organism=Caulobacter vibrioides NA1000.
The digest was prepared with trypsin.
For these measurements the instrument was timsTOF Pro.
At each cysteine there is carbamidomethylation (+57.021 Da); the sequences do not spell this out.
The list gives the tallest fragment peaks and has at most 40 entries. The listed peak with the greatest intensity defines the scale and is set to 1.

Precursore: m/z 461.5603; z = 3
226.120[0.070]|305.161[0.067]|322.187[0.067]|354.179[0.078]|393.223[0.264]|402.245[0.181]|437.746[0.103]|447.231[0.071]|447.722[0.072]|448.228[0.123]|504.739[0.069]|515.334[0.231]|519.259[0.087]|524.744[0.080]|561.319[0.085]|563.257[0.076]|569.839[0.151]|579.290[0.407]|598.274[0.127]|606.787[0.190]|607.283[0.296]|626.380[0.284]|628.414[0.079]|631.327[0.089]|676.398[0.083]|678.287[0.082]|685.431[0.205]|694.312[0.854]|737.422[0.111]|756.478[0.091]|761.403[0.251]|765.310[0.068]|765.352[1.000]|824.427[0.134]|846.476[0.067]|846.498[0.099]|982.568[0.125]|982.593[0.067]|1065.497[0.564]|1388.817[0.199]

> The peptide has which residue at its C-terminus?
Arginine, R.

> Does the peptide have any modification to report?
No, there is none to report.

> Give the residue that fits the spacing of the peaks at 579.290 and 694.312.
Peak-to-peak difference 115.022; matches aspartate (D), residue mass 115.027.

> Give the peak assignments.
322.187 (y2+) | 393.223 (y3+) | 579.290 (y5+) | 694.312 (y6+) | 765.352 (y7+) | 447.231 (y8++) | 504.739 (y9++) | 1065.497 (y10+) | 606.787 (y11++) | 305.161 (y2-NH3+) | 524.744 (y10-NH3++) | 598.274 (y11-NH3++)

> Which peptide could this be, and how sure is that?
1. GLFGDKADADAFR	99%

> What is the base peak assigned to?
m/z 765.352 is y7+: the last 7 residues (ADADAFR), charge 1+.

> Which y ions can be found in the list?
y2, y3, y5, y6, y7, y8, y9, y10 and y11.